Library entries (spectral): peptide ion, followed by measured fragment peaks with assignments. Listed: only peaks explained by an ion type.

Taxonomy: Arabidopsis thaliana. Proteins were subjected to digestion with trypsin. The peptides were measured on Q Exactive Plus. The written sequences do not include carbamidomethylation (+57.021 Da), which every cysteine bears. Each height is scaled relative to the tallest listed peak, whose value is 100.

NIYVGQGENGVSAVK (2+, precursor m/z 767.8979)
'129.102': 47 y1-H2O
'130.086': 15 y1-NH3
'136.076': 41 Imm-Y
'147.113': 38 y1
'200.139': 100 a2
'228.134': 77 b2
'373.188': 7 b3-H2O
'391.197': 59 b3
'404.249': 17 y4
'560.340': 5 y6
'674.382': 7 y7
'803.428': 5 y8
'860.452': 30 y9
'1028.501': 6 y11-NH3
'1045.528': 86 y11
'1144.594': 34 y12
'1307.658': 41 y13
Confidence in the match: 0.99

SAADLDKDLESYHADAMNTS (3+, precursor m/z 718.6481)
'159.076': 53 b2
'189.087': 28 y2-H2O
'207.098': 42 y2
'212.103': 15 b3-H2O
'230.113': 16 b3
'258.108': 14 int AAD
'303.130': 20 y3-H2O
'327.130': 8 b4-H2O
'345.139': 13 b4
'701.349': 8 b7
'723.334': 25 b13(2+)
'758.848': 19 b14(2+)
'816.362': 90 b8
'843.374': 10 b16-NH3(2+)
'851.880': 100 b16(2+)
'917.405': 21 b17(2+)
'974.423': 41 b18(2+)
'1058.510': 11 b10
'1308.600': 19 b12
Confidence in the match: 0.99